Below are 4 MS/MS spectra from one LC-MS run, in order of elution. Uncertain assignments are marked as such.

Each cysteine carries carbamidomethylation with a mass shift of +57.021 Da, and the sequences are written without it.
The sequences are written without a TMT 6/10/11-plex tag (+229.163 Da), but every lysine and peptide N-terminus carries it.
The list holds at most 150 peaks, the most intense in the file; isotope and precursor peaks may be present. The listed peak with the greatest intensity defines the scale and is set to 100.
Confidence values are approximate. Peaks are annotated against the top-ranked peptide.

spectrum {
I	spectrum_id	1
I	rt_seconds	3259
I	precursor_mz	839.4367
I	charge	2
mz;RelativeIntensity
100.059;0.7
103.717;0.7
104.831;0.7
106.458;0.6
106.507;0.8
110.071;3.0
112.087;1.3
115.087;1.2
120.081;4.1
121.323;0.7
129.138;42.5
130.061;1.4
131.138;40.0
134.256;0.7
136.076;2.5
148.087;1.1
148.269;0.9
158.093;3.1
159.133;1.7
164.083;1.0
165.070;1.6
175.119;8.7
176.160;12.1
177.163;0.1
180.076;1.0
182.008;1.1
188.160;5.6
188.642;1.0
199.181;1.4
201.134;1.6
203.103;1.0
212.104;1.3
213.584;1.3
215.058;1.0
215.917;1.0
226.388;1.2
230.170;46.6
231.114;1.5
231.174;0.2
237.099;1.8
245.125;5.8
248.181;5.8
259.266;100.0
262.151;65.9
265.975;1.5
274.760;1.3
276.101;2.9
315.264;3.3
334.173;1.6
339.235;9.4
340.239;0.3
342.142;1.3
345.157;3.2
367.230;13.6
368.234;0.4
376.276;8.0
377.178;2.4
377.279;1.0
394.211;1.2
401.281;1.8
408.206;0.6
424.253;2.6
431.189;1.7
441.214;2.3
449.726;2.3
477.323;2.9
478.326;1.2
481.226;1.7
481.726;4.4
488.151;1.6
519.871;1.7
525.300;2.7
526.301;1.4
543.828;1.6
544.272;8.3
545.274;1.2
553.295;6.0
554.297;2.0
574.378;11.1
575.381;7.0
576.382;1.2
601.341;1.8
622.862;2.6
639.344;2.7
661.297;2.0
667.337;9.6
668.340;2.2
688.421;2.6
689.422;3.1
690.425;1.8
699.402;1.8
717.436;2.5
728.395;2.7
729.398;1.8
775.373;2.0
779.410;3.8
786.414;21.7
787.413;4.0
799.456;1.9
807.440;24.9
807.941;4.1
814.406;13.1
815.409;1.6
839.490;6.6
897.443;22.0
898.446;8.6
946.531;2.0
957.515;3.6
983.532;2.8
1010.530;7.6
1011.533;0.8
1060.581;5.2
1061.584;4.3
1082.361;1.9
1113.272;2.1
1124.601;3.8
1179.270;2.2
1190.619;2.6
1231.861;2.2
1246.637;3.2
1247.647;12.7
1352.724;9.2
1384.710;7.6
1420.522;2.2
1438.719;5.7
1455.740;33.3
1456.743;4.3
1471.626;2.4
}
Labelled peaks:
175.119  y1 +R
262.151  y2 +S
377.178  y3 +D
1010.530  y8
367.230  b1 +H
424.253  b2 +G
553.295  b3 +E
667.337  b4 +N
814.406  b5 +F
481.226  b6^2 +M[+15.9949]
158.093  y1-NH3
245.125  y2-NH3
699.402  y6-NH3
946.531  y8-CH4SO
1060.581  y9-CH4SO
1246.637  y11-CH4SO
897.443  b6-CH4SO
339.235  a1
525.300  a3
639.344  a4
786.414  a5
110.071  imm(H)
112.087  imm(R-NH3)
120.081  imm(F)
230.170  cleaved tag
129.138  tag reporter
131.138  tag reporter
231.174  cleaved tag iso1
340.239  a1 iso1
368.234  b1 iso1
481.726  b6^2 iso1
526.301  a3 iso1
554.297  b3 iso1
668.340  b4 iso1
787.413  a5 iso1
815.409  b5 iso1
898.446  b6-CH4SO iso1
1011.533  y8 iso1
1061.584  y9-CH4SO iso1
1247.647  y11-CH4SO iso1
Peptide: HGENFM[+15.9949]ILLDSR at M+1, 0.99
Mods: oxidation on M6; Monoisotopic mass: 1675.8555 Da; Precursor neutral mass: 1676.859 Da (M+1 peak)

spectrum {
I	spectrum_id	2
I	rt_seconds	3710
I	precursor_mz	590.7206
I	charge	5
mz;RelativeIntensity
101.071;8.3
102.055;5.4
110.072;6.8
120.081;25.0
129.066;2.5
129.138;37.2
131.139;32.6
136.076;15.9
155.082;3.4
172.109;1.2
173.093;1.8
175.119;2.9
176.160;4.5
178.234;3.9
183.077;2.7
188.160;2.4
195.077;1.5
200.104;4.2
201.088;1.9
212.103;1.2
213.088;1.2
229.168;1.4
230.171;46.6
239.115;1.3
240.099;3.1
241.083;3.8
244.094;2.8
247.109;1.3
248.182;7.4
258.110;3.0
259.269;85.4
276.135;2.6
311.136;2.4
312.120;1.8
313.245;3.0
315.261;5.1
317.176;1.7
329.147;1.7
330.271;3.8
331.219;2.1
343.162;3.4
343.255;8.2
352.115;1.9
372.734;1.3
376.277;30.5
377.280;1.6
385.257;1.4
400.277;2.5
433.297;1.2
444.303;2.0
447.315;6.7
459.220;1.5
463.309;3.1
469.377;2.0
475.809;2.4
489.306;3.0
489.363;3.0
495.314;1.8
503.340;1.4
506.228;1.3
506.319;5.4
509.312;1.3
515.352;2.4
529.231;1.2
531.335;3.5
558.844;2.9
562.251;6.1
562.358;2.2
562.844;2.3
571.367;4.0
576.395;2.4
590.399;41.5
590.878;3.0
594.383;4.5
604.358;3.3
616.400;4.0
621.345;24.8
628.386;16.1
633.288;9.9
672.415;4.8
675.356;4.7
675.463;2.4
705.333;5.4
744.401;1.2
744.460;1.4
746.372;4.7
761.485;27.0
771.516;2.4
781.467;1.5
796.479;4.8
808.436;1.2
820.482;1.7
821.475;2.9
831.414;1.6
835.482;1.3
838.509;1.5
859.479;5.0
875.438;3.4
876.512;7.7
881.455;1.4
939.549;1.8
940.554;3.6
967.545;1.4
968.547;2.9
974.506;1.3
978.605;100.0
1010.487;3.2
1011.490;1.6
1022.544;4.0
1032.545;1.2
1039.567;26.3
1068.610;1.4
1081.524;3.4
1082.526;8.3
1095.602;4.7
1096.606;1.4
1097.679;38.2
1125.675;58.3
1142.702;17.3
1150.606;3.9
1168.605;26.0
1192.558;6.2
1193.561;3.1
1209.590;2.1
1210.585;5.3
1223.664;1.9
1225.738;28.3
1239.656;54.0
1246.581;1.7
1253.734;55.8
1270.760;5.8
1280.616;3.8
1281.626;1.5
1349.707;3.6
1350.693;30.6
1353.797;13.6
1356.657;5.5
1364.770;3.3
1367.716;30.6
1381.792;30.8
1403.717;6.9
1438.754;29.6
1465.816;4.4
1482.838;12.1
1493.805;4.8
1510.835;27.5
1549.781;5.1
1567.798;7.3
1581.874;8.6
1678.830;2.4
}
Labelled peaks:
376.277  y1 +K
761.485  y4 +QTR
876.512  y5 +D
1039.567  y6 +Y
1239.656  y8 +AE
1367.716  y9 +Q
1438.754  y10 +A
1567.798  y11 +E
343.255  b1 +I
506.319  b2 +Y
621.345  b3 +D
978.605  b4 +K
1125.675  b5 +F
1253.734  b6 +Q
1381.792  b7 +Q
1510.835  b8 +E
1581.874  b9 +A
515.352  y2-NH3
616.400  y3-NH3
744.460  y4-NH3
372.734  y4-NH3^2
859.479  y5-NH3
1022.544  y6-NH3
1150.606  y7-H2O
1349.707  y9-H2O
1350.693  y9-NH3
675.356  y9-H2O^2
1549.781  y11-H2O
1678.830  y12-NH3
1364.770  b7-NH3
1493.805  b8-NH3
315.261  a1
1097.679  a5
1225.738  a6
1353.797  a7
1482.838  a8
172.109  internal AQ-CO
173.093  internal EA-CO
183.077  internal EA-H2O
200.104  internal AQ
201.088  internal EA
240.099  internal QE-H2O
244.094  internal DQ
258.110  internal QE
276.135  internal FQ
311.136  internal QEA-H2O
329.147  internal QEA
101.071  imm(Q)
102.055  imm(E)
120.081  imm(F)
136.076  imm(Y)
230.171  cleaved tag
129.138  tag reporter
131.139  tag reporter
377.280  y1 iso1
Peptide: IYDKFQQEAQAEYDQTRK at M+1, 0.99
Mods: only the fixed ones; Monoisotopic mass: 2947.5648 Da; Precursor neutral mass: 2948.567 Da (M+1 peak)

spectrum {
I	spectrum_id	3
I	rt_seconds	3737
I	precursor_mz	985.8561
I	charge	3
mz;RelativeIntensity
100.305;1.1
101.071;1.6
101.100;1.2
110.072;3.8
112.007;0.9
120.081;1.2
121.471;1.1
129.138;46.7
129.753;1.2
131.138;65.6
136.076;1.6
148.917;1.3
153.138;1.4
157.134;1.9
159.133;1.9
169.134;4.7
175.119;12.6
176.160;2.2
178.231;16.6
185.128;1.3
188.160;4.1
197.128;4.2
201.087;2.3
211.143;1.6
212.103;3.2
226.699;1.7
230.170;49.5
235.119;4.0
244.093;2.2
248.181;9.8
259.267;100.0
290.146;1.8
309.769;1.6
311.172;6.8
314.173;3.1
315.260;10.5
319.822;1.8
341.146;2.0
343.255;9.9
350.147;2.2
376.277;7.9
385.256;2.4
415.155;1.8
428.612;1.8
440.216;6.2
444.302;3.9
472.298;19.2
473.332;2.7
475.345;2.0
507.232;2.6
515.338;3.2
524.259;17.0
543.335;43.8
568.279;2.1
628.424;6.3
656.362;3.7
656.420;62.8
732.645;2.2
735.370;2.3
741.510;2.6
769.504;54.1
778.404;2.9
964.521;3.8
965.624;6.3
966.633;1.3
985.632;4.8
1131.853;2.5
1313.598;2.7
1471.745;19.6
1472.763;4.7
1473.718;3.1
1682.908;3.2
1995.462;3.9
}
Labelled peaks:
175.119  y1 +R
290.146  y2 +D
524.259  y4 +PH
1471.745  y10
343.255  b1 +I
472.298  b2 +E
543.335  b3 +A
656.420  b4 +L
769.504  b5 +L
965.624  b7 +PV
507.232  y4-NH3
315.260  a1
444.302  a2
515.338  a3
628.424  a4
741.510  a5
157.134  internal AL-CO
169.134  internal PV-CO
185.128  internal AL
197.128  internal PV
201.087  internal EA
211.143  internal LP
212.103  internal PN
235.119  internal PH
244.093  internal NE
311.172  internal PVN
314.173  internal EAL
341.146  internal PNE
350.147  internal PHD
440.216  internal PVNE
101.071  imm(Q)
110.072  imm(H)
136.076  imm(Y)
230.170  cleaved tag
129.138  tag reporter
131.138  tag reporter
966.633  b7 iso1
Peptide: IEALLPVNEQM[+15.9949]PNESYKPHDR at M+1, 0.98
Mods: oxidation on M11; Monoisotopic mass: 2953.5373 Da; Precursor neutral mass: 2954.546 Da (M+1 peak)

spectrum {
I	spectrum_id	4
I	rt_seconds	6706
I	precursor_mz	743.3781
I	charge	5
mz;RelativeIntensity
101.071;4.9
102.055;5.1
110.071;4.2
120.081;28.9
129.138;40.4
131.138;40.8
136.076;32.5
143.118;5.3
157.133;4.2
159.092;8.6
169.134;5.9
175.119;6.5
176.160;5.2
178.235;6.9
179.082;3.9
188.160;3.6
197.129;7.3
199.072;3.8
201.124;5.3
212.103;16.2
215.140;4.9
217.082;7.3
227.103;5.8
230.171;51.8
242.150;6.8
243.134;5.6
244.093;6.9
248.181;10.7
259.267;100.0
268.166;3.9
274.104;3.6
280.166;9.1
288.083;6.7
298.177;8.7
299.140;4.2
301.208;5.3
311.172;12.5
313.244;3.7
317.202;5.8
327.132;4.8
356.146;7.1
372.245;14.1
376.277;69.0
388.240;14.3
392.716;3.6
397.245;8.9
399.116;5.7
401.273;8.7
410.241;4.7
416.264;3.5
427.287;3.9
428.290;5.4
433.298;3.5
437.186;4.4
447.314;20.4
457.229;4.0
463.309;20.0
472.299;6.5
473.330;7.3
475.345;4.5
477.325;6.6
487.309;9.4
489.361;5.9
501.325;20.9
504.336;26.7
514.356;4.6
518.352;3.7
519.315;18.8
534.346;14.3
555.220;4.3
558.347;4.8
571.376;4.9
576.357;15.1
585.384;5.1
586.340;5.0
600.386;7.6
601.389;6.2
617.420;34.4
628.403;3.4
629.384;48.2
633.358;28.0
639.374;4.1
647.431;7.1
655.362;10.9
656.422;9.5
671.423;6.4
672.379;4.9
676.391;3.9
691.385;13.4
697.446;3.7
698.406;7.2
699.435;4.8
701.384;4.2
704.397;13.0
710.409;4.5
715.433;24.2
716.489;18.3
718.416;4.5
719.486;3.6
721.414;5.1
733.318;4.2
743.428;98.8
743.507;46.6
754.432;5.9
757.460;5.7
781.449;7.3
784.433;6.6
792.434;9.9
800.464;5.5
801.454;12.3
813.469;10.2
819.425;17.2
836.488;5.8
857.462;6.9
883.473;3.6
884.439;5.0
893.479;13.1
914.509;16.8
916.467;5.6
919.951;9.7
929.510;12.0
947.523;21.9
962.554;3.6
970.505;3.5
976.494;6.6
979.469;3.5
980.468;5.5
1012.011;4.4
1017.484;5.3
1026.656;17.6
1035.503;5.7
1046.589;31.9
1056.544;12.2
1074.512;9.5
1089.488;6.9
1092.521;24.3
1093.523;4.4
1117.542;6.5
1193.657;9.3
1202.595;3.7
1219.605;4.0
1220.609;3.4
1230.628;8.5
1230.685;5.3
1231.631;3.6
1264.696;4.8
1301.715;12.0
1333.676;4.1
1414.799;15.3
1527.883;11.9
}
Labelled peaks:
376.277  y1 +K
447.314  y2 +A
576.357  y3 +E
691.385  y4 +D
792.434  y5 +T
893.479  y6 +T
1056.544  y7 +Y
1219.605  y8 +Y
301.208  b1 +A
372.245  b2 +A
519.315  b3 +F
633.358  b4 +N
704.397  b5 +A
819.425  b6 +D
1035.503  b8 +TD
1092.521  b9 +G
558.347  y3-H2O
280.166  y3-NH3^2
1017.484  b8-H2O
1074.512  b9-H2O
242.150  internal GLA
244.093  internal AGD
274.104  internal TDG
101.071  imm(Q)
102.055  imm(E)
120.081  imm(F)
136.076  imm(Y)
230.171  cleaved tag
129.138  tag reporter
131.138  tag reporter
1093.523  b9 iso1
1220.609  y8 iso1
Peptide: AAFNADTDGLAGIQQFAGDATLLYYTTDEAK at M+3, 0.65; AAFNADTDGLAGIQ[+0.9840]QFAGDATLLYYTTDEAK at M+2, 0.15; AAFNADTDGLAGIQQ[+0.9840]FAGDATLLYYTTDEAK at M+2, 0.15
Deamidation and a 13C precursor both add about 1 Da.
Precursor neutral mass: 3711.854 Da (M+3 peak)

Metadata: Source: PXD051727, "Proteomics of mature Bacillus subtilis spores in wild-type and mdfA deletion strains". The biological source of the sample is Bacillus subtilis PY79. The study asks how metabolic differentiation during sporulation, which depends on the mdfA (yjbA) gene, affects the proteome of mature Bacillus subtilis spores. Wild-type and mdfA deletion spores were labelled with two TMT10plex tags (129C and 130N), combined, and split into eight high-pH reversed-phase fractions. Digestion was done with trypsin. MS instrument: Orbitrap Fusion.